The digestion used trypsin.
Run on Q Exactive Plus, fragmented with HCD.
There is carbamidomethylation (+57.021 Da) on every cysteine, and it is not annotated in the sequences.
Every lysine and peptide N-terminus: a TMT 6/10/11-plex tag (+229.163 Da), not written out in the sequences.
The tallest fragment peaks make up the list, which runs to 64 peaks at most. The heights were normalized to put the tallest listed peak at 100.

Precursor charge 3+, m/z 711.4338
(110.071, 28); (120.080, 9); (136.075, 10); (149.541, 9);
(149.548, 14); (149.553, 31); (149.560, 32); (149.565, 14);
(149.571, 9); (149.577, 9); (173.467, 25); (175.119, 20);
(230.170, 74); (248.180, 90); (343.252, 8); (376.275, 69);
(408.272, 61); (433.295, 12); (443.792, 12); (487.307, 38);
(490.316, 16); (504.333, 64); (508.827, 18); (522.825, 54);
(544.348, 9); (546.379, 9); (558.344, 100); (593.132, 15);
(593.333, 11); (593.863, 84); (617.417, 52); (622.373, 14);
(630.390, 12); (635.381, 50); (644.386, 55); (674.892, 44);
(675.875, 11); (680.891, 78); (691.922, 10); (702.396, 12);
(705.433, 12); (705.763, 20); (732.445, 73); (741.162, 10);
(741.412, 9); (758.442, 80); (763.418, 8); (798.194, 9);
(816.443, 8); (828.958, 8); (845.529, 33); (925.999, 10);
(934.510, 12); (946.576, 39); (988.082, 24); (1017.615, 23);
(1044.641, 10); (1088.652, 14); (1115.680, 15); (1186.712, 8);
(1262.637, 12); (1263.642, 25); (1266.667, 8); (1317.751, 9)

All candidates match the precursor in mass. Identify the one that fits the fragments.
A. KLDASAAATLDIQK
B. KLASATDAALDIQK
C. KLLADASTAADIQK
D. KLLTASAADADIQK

A, namely KLDASAAATLDIQK. Matched b and y fragment ions: 20 for A, 7 for B, 5 for C and 5 for D.

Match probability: 0.99
Matched peaks: 230.170 intact tag, 376.275 y1+, 408.272 b3++, 443.792 b4++, 487.307 b5++, 504.333 y2+, 522.825 b6++, 558.344 b7++, 593.863 b8++, 617.417 y3+, 635.381 b9-H2O++, 644.386 b9++, 691.922 b10-H2O++, 705.433 precursor-H2O+++, 705.763 precursor-NH3+++, 732.445 y4+, 758.442 b11++, 845.529 y5+, 946.576 y6+, 1017.615 y7+, 1044.641 b6+, 1088.652 y8+, 1115.680 b7+, 1186.712 b8+, 1317.751 y11+